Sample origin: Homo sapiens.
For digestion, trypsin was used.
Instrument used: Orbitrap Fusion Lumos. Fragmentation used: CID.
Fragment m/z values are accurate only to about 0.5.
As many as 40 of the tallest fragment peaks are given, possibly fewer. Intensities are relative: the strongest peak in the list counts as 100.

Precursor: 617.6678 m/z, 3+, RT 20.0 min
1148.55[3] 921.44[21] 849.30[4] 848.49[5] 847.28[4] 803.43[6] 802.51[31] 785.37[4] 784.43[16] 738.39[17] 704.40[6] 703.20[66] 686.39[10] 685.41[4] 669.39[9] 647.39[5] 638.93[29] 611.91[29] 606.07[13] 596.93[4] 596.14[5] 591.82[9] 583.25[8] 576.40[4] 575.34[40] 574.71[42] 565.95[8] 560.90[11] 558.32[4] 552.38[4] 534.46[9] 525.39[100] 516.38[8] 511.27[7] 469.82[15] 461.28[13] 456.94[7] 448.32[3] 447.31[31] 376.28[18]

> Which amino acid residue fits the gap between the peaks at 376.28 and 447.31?
Difference 71.03, in line with alanine (A) (residue mass 71.04).

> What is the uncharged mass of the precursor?
1849.982 Da [(m/z − 1.00728) × 3].

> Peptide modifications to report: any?
Yes: a TMT 6/10/11-plex tag on the N-terminus and a TMT 6/10/11-plex tag on K11.

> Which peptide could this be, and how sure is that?
[TMT6plex]-YFEDHQVQQAK[TMT6plex]
Reliability: near certain, 99%
Other candidates: none

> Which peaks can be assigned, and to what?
[(525.39, "b6^2"), (703.20, "b9^2"), (574.71, "b7^2"), (575.34, "y3"), (447.31, "y2"), (802.51, "y5"), (611.91, "prec-H2O^3"), (638.93, "b8^2"), (921.44, "b5"), (376.28, "y1"), (738.39, "b10^2"), (784.43, "b4"), (461.28, "b5^2"), (686.39, "y4-NH3"), (534.46, "y7^2"), (591.82, "y8^2"), (669.39, "b3"), (516.38, "b6-H2O^2"), (565.95, "b7-H2O^2"), (803.43, "y5 iso1"), (647.39, "y9-H2O^2"), (785.37, "b4 iso1"), (558.32, "y3-NH3"), (576.40, "y3 iso1"), (685.41, "y4-H2O"), (448.32, "y2 iso1"), (1148.55, "b7")]

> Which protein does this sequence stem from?
Sterile alpha motif domain-containing protein 9 (SAMD9, Q5K651), residues 271 to 281.

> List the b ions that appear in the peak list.
b3, b4, b5, b6, b7, b8, b9 and b10.

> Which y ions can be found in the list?
y1, y2, y3, y5, y7 and y8.